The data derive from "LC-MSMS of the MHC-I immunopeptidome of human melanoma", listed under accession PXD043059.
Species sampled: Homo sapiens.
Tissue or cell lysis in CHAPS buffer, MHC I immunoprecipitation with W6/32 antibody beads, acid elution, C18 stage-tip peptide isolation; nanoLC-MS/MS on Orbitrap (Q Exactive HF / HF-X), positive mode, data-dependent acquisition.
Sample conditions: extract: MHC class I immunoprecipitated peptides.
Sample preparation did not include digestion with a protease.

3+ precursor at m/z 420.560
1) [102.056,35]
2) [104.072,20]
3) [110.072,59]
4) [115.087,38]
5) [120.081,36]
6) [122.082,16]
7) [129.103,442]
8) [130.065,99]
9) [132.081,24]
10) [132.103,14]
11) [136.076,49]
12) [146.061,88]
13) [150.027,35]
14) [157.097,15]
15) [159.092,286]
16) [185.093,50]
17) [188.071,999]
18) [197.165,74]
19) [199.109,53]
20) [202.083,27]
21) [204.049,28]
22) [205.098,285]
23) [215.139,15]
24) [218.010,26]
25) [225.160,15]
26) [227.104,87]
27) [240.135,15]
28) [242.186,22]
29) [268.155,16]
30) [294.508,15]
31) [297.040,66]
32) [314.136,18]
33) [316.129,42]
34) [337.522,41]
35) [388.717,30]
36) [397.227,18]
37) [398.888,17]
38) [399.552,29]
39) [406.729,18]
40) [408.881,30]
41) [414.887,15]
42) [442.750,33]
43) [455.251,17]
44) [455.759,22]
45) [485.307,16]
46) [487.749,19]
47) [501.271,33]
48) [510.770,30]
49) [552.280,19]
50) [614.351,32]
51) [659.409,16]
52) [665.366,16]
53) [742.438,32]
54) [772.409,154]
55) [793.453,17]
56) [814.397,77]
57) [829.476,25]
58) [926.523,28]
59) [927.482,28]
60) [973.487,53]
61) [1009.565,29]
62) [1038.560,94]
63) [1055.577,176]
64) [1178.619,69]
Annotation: {"205.10": "y1", "242.19": "b2", "485.31": "b4", "614.35": "b5", "742.44": "b6", "829.48": "b7", "926.52": "b8", "1055.58": "b9", "316.13": "y2-H2O", "225.16": "b2-NH3", "406.73": "b7-NH3²⁺", "455.25": "b8-NH3²⁺", "1038.56": "b9-NH3", "414.89": "precursor-NH3³⁺", "314.14": "SPE internal", "102.06": "imm(E)", "159.09": "imm(W)"}
Proposed peptide: KIKDEKSPEW - very high, 99%
Mods: none | Formula: C57H90N14O18 | Theoretical neutral mass: 1258.6558 Da | Protein's organism: Homo sapiens | Observed mass: 1258.658 Da | Stretches of unproven order: K1-I2, K3-D4